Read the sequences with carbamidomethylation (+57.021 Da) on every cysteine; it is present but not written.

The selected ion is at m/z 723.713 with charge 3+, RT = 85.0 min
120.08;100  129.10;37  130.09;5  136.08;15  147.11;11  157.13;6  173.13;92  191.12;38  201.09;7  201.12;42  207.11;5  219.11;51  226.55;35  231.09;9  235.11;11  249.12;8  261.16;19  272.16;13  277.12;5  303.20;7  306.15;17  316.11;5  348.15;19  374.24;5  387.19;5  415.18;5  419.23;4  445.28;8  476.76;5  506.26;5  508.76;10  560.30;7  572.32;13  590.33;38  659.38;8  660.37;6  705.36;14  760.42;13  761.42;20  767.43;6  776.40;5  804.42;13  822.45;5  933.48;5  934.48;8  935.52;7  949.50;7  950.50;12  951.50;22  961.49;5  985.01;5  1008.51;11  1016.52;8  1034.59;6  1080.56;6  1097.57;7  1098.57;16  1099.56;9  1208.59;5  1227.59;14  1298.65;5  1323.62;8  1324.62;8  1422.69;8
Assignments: [(147.11, "y1"), (303.20, "y3"), (590.33, "y5"), (705.36, "y6"), (804.42, "y7"), (951.50, "y8"), (1008.51, "y9"), (1208.59, "y11"), (1323.62, "y12"), (1422.69, "y13"), (985.01, "y18++"), (201.12, "b2"), (272.16, "b3"), (506.26, "b5"), (129.10, "y1-H2O"), (130.09, "y1-NH3"), (933.48, "y8-H2O"), (173.13, "a2"), (201.09, "internal EA"), (207.11, "internal AY-CO"), (235.11, "internal AY"), (306.15, "internal AYA"), (316.11, "internal DEA"), (415.18, "internal VDEA"), (419.23, "internal IAYA"), (120.08, "imm. F"), (136.08, "imm. Y"), (1324.62, "y12 isotope")]
Suggested sequence: SIAYAIKVDEAGFVDPW[Trp->Kynurenin]GVK
Certainty: 85%
Bonds covered: 13 of 19; From protein: Uncharacterized protein (Ferpe_1343, H9UD27)

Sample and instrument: Source organism: Fervidobacterium pennivorans DSM 9078. Experimental condition: strain: DSM 9078; genome: CP003260. The sample was digested using trypsin. The mass spectrometer used for acquisition was Orbitrap Exploris 480.